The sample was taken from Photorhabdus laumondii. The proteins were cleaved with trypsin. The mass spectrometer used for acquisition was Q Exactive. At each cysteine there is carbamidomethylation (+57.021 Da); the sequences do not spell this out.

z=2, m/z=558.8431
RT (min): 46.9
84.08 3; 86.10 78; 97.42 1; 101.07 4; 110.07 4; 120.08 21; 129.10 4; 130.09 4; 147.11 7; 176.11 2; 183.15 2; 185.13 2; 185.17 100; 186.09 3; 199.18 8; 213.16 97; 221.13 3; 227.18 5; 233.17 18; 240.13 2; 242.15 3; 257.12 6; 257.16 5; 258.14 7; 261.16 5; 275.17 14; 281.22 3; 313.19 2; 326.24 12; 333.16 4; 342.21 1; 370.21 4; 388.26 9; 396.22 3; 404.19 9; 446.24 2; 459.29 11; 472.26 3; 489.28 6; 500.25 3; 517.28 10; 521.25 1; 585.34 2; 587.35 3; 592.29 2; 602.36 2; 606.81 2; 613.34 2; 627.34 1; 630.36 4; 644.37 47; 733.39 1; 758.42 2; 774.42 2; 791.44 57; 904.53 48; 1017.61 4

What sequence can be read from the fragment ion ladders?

At charge 2+, a precursor m/z of 558.8431 gives a neutral mass of 1115.672 Da.

In the y series, reading runs from the C-terminus and begins at water plus a proton (19.018):
y1 147.11: +128.09 = K
y2 275.17: +128.06 = Q
y3 388.26: +113.09 = L/I
y4 459.29: +71.03 = A
y5 587.35: +128.06 = Q
y6 644.37: +57.02 = G
y7 791.44: +147.07 = F
y8 904.53: +113.09 = L/I
y9 1017.61: +113.08 = L/I
From the final y ion to the whole peptide (MH+): 99.07 = V

b-ion series, N-terminus onward, starting at 1.007 (a proton):
b2 213.16: +212.15 = a gap that fits L/I + V (order open)
b3 326.24: +113.08 = L/I

The assignment is VLLFGQAIQK, and calculation gives its mass as 1115.670 Da. Note that the steps do not separate L from I.

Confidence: 0.99
Annotation: 185.17 a2+; 213.16 b2+; 86.10 imm. L/I; 791.44 y7+; 904.53 y8+; 644.37 y6+; 120.08 imm. F; 233.17 int. LF-CO; 275.17 y2+; 326.24 b3+; 459.29 y4+; 388.26 y3+; 404.19 int. FGQA; 199.18 int. LL-CO; 258.14 y2-NH3+; 147.11 y1+; 257.12 int. GQA; 261.16 int. LF; 257.16 y2-H2O+; 227.18 int. LL; 333.16 int. FGQ; 1017.61 y9+; 101.07 imm. Q; 129.10 y1-H2O+; 370.21 int. GQAI; 130.09 y1-NH3+; 396.22 y7++; 587.35 y5+; 242.15 int. IQ; 84.08 imm. K-NH3; 186.09 int. GQ; 774.42 y7-NH3+; 446.24 int. LFGQ; 185.13 int. AI; 313.19 int. QAI; 627.34 y6-NH3+